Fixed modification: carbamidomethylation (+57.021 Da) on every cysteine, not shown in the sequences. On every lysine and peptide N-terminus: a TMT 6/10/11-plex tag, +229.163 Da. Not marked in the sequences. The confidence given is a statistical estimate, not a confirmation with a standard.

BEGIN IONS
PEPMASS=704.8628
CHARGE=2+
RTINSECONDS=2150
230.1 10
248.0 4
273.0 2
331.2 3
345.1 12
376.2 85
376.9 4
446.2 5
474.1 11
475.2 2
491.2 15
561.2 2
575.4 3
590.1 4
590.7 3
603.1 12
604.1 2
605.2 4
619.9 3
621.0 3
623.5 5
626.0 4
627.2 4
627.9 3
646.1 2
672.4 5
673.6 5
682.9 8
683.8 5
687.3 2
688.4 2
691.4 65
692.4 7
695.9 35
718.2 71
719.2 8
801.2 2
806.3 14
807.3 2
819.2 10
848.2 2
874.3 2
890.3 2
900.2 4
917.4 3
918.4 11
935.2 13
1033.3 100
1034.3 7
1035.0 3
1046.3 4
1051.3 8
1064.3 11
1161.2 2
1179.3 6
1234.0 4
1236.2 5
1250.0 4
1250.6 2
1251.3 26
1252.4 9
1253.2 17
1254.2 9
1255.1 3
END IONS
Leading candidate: DEEDTVDK - 99%
PTMs: only the fixed ones; Chemical formula: C53[13C]8H99N11[15N]2O24; Calculated monoisotopic mass: 1407.7135 Da; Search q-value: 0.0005; Protein match: Annexin A13 (Anxa13, Q99JG3); Position in protein: 162-169; Neutral mass: 1407.711 Da
Peak assignments: 345.1: b1 | 376.2: y1 | 446.2: a2 | 474.1: b2 | 475.2: b2 iso1 | 491.2: y2 | 603.1: b3 | 604.1: b3 iso1 | 691.4: y4 | 692.4: y4 iso1 | 695.9: precursor-18(2+) | 718.2: b4 | 719.2: b4 iso1 | 801.2: b5-18 | 806.3: y5 | 807.3: y5 iso1 | 819.2: b5 | 890.3: a6 | 917.4: y6-18 | 918.4: b6 or y6-17 | 935.2: y6 | 1033.3: b7 | 1034.3: b7 iso1 | 1046.3: y7-18 | 1064.3: y7

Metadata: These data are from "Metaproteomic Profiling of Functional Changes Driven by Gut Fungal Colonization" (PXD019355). Species: Mus musculus. Gnotobiotic mice were colonized with a bacterial consortium, a fungal consortium, both, or kept germ-free to study how gut fungi change the host proteome. Jejunal tissue was analysed with TMT 6-plex labelling, with several samples mixed in each run. Conditions of this sample: material: jejunal tissue. Peptides were generated by digestion with trypsin. Which instrument and fragmentation? Orbitrap Fusion Lumos and CID. Fragment tolerance: 0.5 m/z.